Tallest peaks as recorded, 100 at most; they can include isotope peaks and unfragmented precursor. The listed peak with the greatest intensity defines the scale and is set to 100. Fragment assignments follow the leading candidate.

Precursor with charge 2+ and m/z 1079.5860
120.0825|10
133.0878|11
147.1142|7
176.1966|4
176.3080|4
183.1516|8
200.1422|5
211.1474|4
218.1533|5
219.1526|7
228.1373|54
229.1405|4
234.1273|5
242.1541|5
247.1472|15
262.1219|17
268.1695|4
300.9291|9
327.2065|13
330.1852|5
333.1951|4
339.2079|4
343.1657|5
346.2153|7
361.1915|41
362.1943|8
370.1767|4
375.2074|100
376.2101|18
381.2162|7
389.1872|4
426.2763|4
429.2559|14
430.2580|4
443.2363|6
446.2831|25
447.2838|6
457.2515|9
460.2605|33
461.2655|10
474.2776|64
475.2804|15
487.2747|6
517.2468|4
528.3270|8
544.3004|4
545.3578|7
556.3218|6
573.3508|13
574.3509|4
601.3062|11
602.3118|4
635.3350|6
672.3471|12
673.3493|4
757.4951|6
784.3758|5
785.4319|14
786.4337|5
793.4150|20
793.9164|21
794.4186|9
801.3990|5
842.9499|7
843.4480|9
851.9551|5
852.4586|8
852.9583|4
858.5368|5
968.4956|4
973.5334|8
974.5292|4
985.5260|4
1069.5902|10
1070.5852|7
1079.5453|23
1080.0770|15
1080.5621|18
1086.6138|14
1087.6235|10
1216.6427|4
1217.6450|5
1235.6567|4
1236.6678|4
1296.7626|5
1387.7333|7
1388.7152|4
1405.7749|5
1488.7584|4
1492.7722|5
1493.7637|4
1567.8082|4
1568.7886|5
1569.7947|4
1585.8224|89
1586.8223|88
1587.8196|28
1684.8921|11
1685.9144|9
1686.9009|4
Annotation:
120.0825: immonium F
147.1142: y1
200.1422: a2
218.1533: y2
219.1526: int. FV-CO
228.1373: b2
229.1405: b2 13C
234.1273: int. NF-CO
242.1541: int. LAG
247.1472: int. FV
262.1219: int. NF
346.2153: int. FVV
361.1915: int. NFV
362.1943: int. NFV 13C
370.1767: int. PTGN
375.2074: b3
376.2101: b3 13C
381.2162: y3
446.2831: a4
447.2838: a4 13C
457.2515: b4-NH3
460.2605: int. NFVV
461.2655: int. NFVV 13C
474.2776: b4
475.2804: b4 13C
517.2468: int. PTGNF
556.3218: b5-NH3
573.3508: b5
574.3509: b5 13C
601.3062: y5
602.3118: y5 13C
672.3471: y6
673.3493: y6 13C
785.4319: y7
786.4337: y7 13C
793.4150: y15^2
793.9164: y15^2 13C
794.4186: y15^2 13C2
842.9499: y16^2
843.4480: y16^2 13C
1069.5902: y10
1070.5852: y10 13C
1216.6427: y11
1217.6450: y11 13C
1387.7333: y13
1488.7584: y14
1567.8082: y15-H2O
1568.7886: y15-NH3
1569.7947: y15-NH3 13C
1585.8224: y15
1586.8223: y15 13C
1587.8196: y15 13C2
1684.8921: y16
Possible identities:
1. INFVVPTGNFGNILAGYYAK, probability 99%
Modifications: none; Monoisotopic mass: 2157.1259 Da; Explained intensity: 73%; Cleavages seen: 14 of 19; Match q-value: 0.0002; From protein: Threonine synthase (thrC, A0AAW9K2K4); Species: Carnobacterium maltaromaticum; Neutral mass: 2157.157 Da; Stretches of unproven order: I1-N2, G8-N9, G11-I13, G16-Y17

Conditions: The sample: material: bacterial cells; medium: meat simulation medium; time: exponential growth phase. Enzymatic digestion was performed using trypsin. Measured on Q Exactive HF-X (HCD).